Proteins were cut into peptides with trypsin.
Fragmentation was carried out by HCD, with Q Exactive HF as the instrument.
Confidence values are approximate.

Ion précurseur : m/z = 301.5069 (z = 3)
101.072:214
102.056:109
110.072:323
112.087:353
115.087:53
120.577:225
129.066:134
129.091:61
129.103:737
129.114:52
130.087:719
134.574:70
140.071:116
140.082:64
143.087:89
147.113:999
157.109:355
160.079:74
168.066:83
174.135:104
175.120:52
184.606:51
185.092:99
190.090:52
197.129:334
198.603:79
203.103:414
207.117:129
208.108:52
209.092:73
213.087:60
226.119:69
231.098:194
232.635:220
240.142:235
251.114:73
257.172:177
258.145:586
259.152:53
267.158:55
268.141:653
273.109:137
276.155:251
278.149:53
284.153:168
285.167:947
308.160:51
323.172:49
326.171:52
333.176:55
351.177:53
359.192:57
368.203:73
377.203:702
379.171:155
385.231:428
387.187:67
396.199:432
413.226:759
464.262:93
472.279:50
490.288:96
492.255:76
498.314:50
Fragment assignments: y1 +K = 147.11, y2 +E = 276.16, y3 +T = 377.20, y4 +L = 490.29, b2 +RQ = 285.17, b2 2+ = 143.09, b3 +Q = 413.23, b3 2+ = 207.12, y1-H2O = 129.10, y1-NH3 = 130.09, y2-H2O = 258.15, y3-H2O = 359.19, y4-H2O = 472.28, b2-H2O = 267.16, b2-NH3 = 268.14, b2-NH3 2+ = 134.57, b3-NH3 = 396.20, b3-NH3 2+ = 198.60, a1 = 129.11, a2 = 257.17, a3 = 385.23, internal-TE-CO = 203.10, internal-TE-H2O = 213.09, internal-TE = 231.10, immonium Q = 101.07, immonium E = 102.06, immonium R-NH3 = 112.09
Likeliest peptide: RQQLTEK (0.90)
PTMs: none
Calculated mass: 901.4981 Da
Precursor error: +0.8 ppm
Measured neutral mass: 901.499 Da
Order taken from the database: R1-Q2